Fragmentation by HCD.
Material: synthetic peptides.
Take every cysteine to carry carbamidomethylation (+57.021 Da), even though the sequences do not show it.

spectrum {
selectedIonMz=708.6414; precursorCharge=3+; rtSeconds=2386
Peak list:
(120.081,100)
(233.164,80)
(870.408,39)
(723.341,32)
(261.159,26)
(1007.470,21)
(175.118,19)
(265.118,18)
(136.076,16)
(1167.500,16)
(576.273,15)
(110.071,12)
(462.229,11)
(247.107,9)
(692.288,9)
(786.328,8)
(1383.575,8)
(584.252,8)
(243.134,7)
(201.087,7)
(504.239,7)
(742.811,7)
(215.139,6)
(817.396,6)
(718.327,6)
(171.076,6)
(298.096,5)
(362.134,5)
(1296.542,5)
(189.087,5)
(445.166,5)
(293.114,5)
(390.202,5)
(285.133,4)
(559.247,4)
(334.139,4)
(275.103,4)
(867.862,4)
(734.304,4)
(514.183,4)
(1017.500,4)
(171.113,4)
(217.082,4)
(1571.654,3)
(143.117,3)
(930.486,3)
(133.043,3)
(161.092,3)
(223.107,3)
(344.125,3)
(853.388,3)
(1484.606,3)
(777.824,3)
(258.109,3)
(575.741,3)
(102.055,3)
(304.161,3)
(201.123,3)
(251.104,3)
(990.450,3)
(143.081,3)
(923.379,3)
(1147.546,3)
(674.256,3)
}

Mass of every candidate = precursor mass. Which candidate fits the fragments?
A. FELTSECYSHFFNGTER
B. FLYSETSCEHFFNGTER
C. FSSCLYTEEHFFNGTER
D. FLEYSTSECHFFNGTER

D

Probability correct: 0.99
Marked peaks:
imm(E): 102.06
imm(H): 110.07
imm(F): 120.08
imm(C(cam)): 133.04
imm(Y): 136.08
internal ST-CO: 161.09
internal ST-H2O: 171.08
y1: 175.12
internal ST: 189.09
internal LE-CO: 215.14
internal SE: 217.08
y4-NH3^2: 223.11
a2: 233.16
internal LE: 243.13
internal YS: 251.10
b2: 261.16
internal EY-CO: 265.12
internal EY-H2O: 275.10
internal HF: 285.13
internal EY: 293.11
internal CH: 298.10
y2: 304.16
b3: 390.20
internal CHF: 445.17
y4: 462.23
y8^2: 504.24
y5-NH3: 559.25
y9-NH3^2: 575.74
y5: 576.27
y9^2: 584.25
y11^2: 692.29
y6: 723.34
y12-NH3^2: 734.30
y12^2: 742.81
y13-NH3^2: 777.82
y13^2: 786.33
y7-NH3: 853.39
y14^2: 867.86
y7: 870.41
y15-H2O^2: 923.38
y8-NH3: 990.45
y8: 1007.47
y9: 1167.50
y10: 1296.54
y11: 1383.58
y13: 1571.65